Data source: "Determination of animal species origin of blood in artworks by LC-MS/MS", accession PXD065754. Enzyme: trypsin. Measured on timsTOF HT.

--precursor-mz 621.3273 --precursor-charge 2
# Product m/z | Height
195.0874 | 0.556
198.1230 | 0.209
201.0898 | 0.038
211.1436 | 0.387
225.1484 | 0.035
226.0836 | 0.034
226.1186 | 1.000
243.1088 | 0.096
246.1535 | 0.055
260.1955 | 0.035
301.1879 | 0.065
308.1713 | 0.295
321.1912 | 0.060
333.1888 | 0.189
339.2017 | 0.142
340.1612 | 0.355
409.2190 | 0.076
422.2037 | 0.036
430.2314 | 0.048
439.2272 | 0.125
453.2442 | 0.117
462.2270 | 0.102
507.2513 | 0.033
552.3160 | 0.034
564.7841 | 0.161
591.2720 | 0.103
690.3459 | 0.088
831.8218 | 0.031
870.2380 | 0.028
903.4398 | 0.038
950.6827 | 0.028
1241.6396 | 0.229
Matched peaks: b2 = 211.14, y2 = 246.15, b3-H2O = 321.19, y3 = 333.19, b3 = 339.20, int(PQN) = 340.16, int(PQNV) = 439.23, b4 = 453.24, y4 = 462.23, y9-H2O 2+ = 507.25, b5 = 552.32, y10 2+ = 564.78, y5 = 591.27, y6 = 690.35, y8 = 903.44, parent = 1241.64
Candidate sequences: {"LPQNVVEESAR": "confident, 99%"}
Precursor error: -0.9 ppm | Order not fixed by the main ion series: A10-R11